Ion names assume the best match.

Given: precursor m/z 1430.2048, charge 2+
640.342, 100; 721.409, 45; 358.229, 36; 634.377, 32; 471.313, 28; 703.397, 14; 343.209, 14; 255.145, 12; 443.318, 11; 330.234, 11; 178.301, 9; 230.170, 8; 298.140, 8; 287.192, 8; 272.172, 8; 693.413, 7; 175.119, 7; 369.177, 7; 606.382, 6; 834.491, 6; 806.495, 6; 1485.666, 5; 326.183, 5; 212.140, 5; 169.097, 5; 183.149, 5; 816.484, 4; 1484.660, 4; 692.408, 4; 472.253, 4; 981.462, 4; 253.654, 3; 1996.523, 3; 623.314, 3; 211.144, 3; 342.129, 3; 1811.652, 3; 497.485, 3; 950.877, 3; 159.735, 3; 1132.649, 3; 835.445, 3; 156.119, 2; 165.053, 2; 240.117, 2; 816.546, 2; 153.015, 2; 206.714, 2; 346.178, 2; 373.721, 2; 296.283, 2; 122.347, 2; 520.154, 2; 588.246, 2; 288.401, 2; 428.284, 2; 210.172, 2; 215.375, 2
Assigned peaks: 169.097 (int PA); 175.119 (y1); 183.149 (int IP-CO); 211.144 (int IP); 230.170 (intact tag); 255.145 (y2-NH3); 272.172 (y2); 287.192 (b1); 298.140 (int PAE); 326.183 (y3-NH3); 330.234 (a2); 342.129 (int PED); 343.209 (y3); 358.229 (b2); 369.177 (int PAEA); 443.318 (a3); 471.313 (b3); 472.253 (y4); 606.382 (a4); 623.314 (y6-NH3); 634.377 (b4); 640.342 (y6); 693.413 (a5); 703.397 (b5-H2O); 721.409 (b5); 806.495 (a6); 816.484 (b6-H2O); 834.491 (b6); 981.462 (y9); 1484.660 (y16); 1485.666 (y16+i)
Proposed sequence: [TMT6plex]-GAIYSIPISEDGGGGSSTPEDPAEAPR (very strong)
Modifications: a TMT 6/10/11-plex tag on the N-terminus
Molecular formula: C119[13C]4H192N31[15N]O46
Mass error: +6.2 ppm
Intensity explained: 84%
Bonds covered: 13 of 26
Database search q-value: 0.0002
Species: Mus musculus
Observed mass: 2858.395 Da

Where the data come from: Sample species: Mus musculus. Mouse model of Parkinson disease expressing A53T alpha-synuclein was compared with the same model carrying a mild mitochondrial protein import clogger (Ant1 mutant). Detergent-insoluble fractions of spinal cord were analysed by TMT proteomics to find co-aggregating mitochondrial proteins. Sample details: material: spinal cord, Triton X-100 insoluble fraction; extract: 0.5% Triton X-100 insoluble fraction. Protein digestion was performed with trypsin. MS used: Orbitrap Fusion Lumos.